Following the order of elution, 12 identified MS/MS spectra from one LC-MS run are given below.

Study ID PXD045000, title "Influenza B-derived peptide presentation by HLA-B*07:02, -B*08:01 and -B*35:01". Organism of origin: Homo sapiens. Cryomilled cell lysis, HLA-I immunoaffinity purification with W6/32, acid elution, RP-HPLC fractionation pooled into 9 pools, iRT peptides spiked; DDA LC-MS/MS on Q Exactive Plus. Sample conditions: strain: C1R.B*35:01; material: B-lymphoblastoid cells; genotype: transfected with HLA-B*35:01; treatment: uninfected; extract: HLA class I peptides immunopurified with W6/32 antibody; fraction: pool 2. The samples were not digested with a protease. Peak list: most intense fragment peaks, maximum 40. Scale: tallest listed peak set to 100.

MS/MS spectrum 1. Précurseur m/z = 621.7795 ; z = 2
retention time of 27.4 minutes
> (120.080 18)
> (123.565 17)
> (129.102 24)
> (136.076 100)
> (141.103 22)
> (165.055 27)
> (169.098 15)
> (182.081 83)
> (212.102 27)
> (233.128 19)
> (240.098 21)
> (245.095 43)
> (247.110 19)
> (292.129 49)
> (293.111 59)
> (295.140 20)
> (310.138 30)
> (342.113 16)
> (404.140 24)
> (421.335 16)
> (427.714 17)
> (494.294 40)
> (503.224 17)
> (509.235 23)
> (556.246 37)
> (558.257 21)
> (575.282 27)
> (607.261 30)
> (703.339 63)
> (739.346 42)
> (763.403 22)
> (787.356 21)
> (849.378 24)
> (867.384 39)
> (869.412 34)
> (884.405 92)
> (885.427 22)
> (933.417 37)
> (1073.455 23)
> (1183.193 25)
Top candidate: NPM(ox)PKGYEQY 99%
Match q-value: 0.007
Identified fragments:
136.076 Imm-Y
884.405 y7
182.081 y1
703.339 int. PKGYEQ
293.111 y2-NH3
292.129 y2-H2O
245.095 int. PM(ox)
867.384 y7-NH3
556.246 y9-NH3++
933.417 b8
869.412 b8-CH4SO
310.138 y2
212.102 b2
575.282 int. PKGYE
787.356 y6
295.140 b3-CH4SO
342.113 b3-NH3

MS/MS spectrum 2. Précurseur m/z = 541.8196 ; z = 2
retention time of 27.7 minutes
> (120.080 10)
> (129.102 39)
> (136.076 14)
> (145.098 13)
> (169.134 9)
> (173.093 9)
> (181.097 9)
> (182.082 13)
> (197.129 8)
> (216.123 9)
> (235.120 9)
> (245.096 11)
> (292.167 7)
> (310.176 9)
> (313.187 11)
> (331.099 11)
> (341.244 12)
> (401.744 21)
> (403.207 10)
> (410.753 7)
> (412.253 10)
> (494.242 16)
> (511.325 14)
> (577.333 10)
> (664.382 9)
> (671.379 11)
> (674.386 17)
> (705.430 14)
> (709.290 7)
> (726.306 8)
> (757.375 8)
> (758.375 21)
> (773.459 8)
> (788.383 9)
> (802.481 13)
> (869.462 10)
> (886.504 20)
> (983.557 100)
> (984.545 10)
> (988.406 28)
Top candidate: VPSKVVYKY 98%
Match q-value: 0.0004
Identified fragments:
983.557 y8
886.504 y7
674.386 int. PSKVVY
511.325 b5
136.076 Imm-Y
182.082 y1
671.379 y5
313.187 int. PSK
412.253 b4
310.176 y2
169.134 a2
197.129 b2
773.459 b7
292.167 y2-H2O

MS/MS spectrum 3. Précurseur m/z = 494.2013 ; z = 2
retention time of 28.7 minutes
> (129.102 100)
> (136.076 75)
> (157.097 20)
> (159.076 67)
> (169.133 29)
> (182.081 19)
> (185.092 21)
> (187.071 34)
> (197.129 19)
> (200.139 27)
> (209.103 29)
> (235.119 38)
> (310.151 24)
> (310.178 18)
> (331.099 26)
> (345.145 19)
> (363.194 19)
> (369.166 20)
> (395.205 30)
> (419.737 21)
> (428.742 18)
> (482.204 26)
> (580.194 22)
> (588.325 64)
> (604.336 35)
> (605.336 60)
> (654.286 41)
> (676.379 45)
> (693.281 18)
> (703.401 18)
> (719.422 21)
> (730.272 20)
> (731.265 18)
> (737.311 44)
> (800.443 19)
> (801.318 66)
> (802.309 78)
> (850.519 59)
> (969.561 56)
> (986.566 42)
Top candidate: DAM(ox)ATHYY 99%
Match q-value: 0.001
Identified fragments:
136.076 Imm-Y
159.076 a2
801.318 y6
654.286 y5
187.071 b2
482.204 y3
310.151 int. ATH
345.145 y2
182.081 y1

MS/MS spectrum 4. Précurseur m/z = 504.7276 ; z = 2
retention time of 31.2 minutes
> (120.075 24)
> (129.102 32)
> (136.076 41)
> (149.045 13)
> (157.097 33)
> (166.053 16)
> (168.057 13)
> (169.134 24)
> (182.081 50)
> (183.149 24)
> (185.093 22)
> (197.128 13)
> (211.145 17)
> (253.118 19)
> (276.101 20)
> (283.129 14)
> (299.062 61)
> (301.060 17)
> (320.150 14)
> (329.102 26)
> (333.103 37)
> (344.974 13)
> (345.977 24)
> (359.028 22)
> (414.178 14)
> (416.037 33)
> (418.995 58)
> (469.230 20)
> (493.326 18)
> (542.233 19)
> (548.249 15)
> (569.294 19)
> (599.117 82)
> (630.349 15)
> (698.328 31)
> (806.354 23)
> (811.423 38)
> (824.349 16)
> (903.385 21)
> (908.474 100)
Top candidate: SPFEHQTY 95%
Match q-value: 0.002
Identified fragments:
182.081 y1
136.076 Imm-Y
157.097 a2
806.354 y6-H2O
185.093 b2
903.385 y7-H2O
542.233 int. FEHQ
824.349 y6
548.249 y4
283.129 y2
414.178 int. FEH

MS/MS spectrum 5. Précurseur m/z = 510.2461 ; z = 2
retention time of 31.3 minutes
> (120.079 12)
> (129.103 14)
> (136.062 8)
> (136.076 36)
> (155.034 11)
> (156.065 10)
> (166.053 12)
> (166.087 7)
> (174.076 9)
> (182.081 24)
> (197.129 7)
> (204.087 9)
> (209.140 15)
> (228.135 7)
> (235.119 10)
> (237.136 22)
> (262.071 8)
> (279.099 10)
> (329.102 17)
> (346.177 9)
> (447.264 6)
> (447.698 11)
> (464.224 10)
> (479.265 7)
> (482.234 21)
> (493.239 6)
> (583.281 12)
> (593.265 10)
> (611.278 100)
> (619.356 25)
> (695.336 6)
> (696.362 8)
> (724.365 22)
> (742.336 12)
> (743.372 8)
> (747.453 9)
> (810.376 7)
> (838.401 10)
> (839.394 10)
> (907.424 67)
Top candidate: HVSSAELNY 99%
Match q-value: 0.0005
Identified fragments:
611.278 b6
136.076 Imm-Y
182.081 y1
237.136 b2
724.365 b7
482.234 b5
209.140 a2
583.281 a6
593.265 b6-H2O
279.099 y2-NH3
838.401 b8
464.224 b5-H2O
228.135 int. LN

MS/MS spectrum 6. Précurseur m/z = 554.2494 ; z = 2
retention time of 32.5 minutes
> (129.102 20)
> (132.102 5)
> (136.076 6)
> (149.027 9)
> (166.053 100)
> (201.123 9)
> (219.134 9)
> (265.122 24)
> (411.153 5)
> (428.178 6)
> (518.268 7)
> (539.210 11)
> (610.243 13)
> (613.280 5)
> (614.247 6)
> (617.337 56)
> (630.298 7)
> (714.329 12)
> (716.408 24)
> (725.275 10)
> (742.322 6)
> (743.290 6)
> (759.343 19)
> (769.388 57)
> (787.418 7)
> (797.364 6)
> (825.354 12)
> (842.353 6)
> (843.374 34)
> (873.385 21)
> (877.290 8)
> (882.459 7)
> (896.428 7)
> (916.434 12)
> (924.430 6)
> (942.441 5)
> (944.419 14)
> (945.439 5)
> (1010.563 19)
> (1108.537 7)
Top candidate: TPVGTEEEVM(ox) 90%
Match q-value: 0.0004
Identified fragments:
166.053 y1
843.374 b8
265.122 y2
714.329 b7
201.123 y2-CH4SO
924.430 b9-H2O
613.280 int. PVGTEE
942.441 b9

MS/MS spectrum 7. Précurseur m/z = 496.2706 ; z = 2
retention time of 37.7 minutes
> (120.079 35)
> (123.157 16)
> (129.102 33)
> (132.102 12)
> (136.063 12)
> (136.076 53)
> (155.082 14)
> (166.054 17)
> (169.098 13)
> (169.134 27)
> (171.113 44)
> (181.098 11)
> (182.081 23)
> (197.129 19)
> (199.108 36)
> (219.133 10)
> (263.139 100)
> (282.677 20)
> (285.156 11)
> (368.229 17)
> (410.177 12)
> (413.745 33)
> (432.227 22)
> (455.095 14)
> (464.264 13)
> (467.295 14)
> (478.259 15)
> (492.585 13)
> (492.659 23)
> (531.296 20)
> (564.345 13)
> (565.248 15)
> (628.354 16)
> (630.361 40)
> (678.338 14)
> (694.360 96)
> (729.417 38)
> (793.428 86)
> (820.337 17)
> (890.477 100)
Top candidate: TPVGKVM(ox)PF 99%
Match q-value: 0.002
Identified fragments:
890.477 y8
263.139 y2
694.360 y6
793.428 y7
171.113 a2
630.361 y6-CH4SO
199.108 b2
120.079 Imm-F
169.134 int. PV-CO
432.227 int. GKVM(ox)
282.677 b6-H2O++
197.129 int. PV
564.345 b6-H2O
410.177 y3
181.098 b2-H2O

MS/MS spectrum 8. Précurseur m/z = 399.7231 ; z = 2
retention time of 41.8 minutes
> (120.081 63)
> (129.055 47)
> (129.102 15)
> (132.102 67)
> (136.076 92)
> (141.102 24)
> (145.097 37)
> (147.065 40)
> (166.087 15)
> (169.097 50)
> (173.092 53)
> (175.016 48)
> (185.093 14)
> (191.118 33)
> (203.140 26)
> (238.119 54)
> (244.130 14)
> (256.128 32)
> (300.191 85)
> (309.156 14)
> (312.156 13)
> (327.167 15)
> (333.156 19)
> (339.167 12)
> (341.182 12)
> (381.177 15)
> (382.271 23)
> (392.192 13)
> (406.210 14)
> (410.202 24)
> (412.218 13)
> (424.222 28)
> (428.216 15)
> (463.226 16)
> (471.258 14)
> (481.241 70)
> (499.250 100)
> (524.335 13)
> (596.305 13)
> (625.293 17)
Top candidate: TAAPSAPAL 99%
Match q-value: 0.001
Identified fragments:
499.250 b6
300.191 y3
481.241 b6-H2O
132.102 y1
238.119 int. APS-H2O
173.092 b2
169.097 int. AP
145.097 a2
256.128 int. APS
424.222 int. PSAPA
203.140 y2
141.102 int. AP-CO
410.202 b5-H2O
327.167 int. AAPS
428.216 b5
244.130 b3
471.258 a6
185.093 int. PS
596.305 b7
341.182 b4

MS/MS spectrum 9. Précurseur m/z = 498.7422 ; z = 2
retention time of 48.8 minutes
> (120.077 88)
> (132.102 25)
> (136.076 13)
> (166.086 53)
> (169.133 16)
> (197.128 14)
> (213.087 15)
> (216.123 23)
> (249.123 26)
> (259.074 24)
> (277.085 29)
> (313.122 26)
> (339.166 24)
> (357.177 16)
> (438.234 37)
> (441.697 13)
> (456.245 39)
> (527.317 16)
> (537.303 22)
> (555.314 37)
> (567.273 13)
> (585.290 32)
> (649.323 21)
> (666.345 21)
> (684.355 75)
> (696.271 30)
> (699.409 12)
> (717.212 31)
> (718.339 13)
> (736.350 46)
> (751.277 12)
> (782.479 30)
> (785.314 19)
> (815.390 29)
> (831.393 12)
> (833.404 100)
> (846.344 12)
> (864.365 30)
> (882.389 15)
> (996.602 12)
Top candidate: VPSATVEM(ox)F 98%
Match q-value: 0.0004
Identified fragments:
833.404 y8-CH4SO
684.355 b7
166.086 y1
736.350 y7-CH4SO
456.245 b5
555.314 b6
438.234 b5-H2O
585.290 int. PSATVE
313.122 y2
249.123 y2-CH4SO
537.303 b6-H2O
666.345 b7-H2O
649.323 y6-CH4SO
527.317 a6
357.177 int. PSAT
169.133 a2
197.128 b2
831.393 b8

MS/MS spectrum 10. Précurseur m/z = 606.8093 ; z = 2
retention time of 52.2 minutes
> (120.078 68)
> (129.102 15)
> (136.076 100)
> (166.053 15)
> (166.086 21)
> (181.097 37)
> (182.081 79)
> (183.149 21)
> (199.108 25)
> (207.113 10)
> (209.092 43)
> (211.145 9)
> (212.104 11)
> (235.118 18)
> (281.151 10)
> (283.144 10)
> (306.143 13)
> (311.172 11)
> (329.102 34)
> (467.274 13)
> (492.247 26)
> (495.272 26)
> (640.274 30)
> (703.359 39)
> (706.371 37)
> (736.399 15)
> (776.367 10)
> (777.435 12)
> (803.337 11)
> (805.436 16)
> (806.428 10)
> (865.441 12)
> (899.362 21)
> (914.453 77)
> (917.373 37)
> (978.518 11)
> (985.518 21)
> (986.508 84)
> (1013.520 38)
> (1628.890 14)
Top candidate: EPPLFHPNVY 99%
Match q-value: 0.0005
Identified fragments:
136.076 Imm-Y
986.508 y8
182.081 y1
914.453 b8-H2O
120.078 Imm-F
209.092 b2-H2O
703.359 b6-H2O
1013.520 b9-H2O
706.371 int. PLFHPN
492.247 y4
495.272 int. PLFH
199.108 a2
183.149 int. PL-CO
235.118 int. HP
306.143 b3-H2O
311.172 int. PNV
212.104 int. PN
776.367 y6
281.151 y2
211.145 int. PL

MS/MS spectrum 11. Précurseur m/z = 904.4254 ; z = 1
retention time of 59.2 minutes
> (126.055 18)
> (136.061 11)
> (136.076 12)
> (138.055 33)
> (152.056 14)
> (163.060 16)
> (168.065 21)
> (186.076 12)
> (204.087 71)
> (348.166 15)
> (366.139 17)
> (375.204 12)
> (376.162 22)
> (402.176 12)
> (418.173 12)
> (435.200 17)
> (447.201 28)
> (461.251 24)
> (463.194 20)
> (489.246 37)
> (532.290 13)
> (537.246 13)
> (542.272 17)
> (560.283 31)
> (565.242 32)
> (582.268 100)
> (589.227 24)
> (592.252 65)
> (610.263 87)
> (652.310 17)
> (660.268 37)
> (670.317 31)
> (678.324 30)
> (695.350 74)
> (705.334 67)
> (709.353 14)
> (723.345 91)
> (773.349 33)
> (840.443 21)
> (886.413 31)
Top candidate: YAGGGGFLY 95%
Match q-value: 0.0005
Identified fragments:
582.268 a7
723.345 b8
610.263 b7
695.350 a8
705.334 b8-H2O
592.252 b7-H2O
670.317 y7
886.413 parent-H2O
463.194 b6
435.200 a6
375.204 int. GGFL
136.076 Imm-Y

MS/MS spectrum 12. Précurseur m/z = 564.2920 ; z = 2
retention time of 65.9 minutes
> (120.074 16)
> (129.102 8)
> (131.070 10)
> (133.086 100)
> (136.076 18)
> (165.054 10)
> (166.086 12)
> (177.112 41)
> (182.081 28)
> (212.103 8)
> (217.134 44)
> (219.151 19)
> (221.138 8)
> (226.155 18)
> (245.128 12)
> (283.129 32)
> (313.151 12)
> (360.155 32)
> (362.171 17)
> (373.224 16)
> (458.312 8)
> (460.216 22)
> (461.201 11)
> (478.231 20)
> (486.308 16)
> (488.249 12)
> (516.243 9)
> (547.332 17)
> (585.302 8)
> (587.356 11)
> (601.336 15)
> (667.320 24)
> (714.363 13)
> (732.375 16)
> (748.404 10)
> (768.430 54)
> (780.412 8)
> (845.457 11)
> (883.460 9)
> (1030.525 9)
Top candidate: PFDPKFITY 90%
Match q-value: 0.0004
Identified fragments:
768.430 y6
217.134 a2
360.155 b3
283.129 y2
182.081 y1
136.076 Imm-Y
732.375 b6
486.308 int. PKFI
373.224 int. PKF
714.363 b6-H2O
488.249 int. FDPK
245.128 b2
587.356 int. PKFIT
845.457 b7
883.460 y7
1030.525 y8
585.302 b5